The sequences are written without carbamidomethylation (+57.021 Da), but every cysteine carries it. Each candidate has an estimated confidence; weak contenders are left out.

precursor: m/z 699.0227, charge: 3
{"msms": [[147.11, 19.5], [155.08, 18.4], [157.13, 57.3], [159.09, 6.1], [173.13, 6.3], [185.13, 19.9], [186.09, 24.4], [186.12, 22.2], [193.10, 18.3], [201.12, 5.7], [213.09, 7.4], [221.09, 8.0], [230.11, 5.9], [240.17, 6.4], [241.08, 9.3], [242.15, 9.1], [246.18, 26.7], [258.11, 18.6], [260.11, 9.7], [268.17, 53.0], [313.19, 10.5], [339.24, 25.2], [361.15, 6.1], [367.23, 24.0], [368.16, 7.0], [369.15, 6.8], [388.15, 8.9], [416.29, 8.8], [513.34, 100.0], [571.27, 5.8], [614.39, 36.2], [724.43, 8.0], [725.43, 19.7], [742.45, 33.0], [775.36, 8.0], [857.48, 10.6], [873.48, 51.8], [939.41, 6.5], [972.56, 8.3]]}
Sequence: ALQEEFGYANVMQTPGLVK
Certainty: 0.99
Modifications: none | Formula: C94H147N23O29S | Precursor error: +0.3 ppm | Precursor neutral mass: 2094.046 Da | Residues whose order the peaks leave open: A1-L2, F6-G7, Y8-N10, G16-L17
Annotation: 147.11 (y1); 155.08 (internal PG); 157.13 (a2); 185.13 (b2); 186.09 (internal AN); 193.10 (internal GY-CO); 221.09 (internal GY); 230.11 (internal QT); 242.15 (internal LQ); 246.18 (y2); 258.11 (internal QE); 260.11 (internal MQ); 268.17 (internal PGL); 313.19 (b3); 367.23 (internal PGLV); 368.16 (internal FGY); 416.29 (y4); 513.34 (y5); 571.27 (b5); 614.39 (y6); 724.43 (y7-H2O); 725.43 (y7-NH3); 742.45 (y7); 775.36 (b7); 873.48 (y8); 972.56 (y9)

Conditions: Taxonomy: Microbacterium sp. LEw-1055. Sample details: strain: Viu22. Proteolytic enzyme: trypsin. Data acquired on Q Exactive HF.